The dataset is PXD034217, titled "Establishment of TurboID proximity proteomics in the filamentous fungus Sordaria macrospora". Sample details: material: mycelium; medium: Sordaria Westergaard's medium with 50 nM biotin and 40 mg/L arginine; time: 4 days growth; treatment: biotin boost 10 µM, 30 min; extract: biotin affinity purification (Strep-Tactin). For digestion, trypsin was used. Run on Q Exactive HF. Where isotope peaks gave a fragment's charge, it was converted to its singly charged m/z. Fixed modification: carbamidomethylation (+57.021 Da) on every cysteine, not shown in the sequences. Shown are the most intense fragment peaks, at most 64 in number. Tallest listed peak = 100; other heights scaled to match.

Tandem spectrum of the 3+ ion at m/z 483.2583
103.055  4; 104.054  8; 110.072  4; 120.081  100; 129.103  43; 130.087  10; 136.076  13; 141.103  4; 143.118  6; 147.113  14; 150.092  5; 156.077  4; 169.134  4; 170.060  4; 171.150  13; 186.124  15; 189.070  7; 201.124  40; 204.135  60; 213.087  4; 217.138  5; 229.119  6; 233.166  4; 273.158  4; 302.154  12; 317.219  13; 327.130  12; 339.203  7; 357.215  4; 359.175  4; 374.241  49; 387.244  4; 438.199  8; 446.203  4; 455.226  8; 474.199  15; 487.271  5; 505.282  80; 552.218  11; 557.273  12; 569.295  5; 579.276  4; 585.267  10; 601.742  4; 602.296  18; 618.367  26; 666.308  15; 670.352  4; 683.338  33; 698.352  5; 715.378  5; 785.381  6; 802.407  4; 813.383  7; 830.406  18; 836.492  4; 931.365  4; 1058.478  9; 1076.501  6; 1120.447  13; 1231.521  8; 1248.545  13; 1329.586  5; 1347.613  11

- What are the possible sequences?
  1) DIKPDNFLMGIGK 99%

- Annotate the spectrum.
  imm. F = 120.081; y5 = 505.282; y2 = 204.135; y4 = 374.241; y1-H2O = 129.103; a2 = 201.124; b6 = 683.338; y6 = 618.367; b7 = 830.406; PDNF internal = 474.199; y2-H2O = 186.124; b6-NH3 = 666.308; y1 = 147.113; y3 = 317.219; b10-H2O 2+ = 557.273; LMG internal = 302.154; PDN internal = 327.130; y1-NH3 = 130.087; KPDN internal = 455.226; imm. M = 104.054; MG internal = 189.070; b3-H2O = 339.203; b7-NH3 = 813.383; b2 = 229.119; b5 = 569.295; b3 = 357.215; PD internal = 213.087; a7 = 802.407; MGIG internal = 359.175

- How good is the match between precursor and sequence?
  The theoretical m/z is 483.2586, which gives an error of -0.7 ppm.

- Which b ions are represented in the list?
  b2, b3, b5, b6 and b7.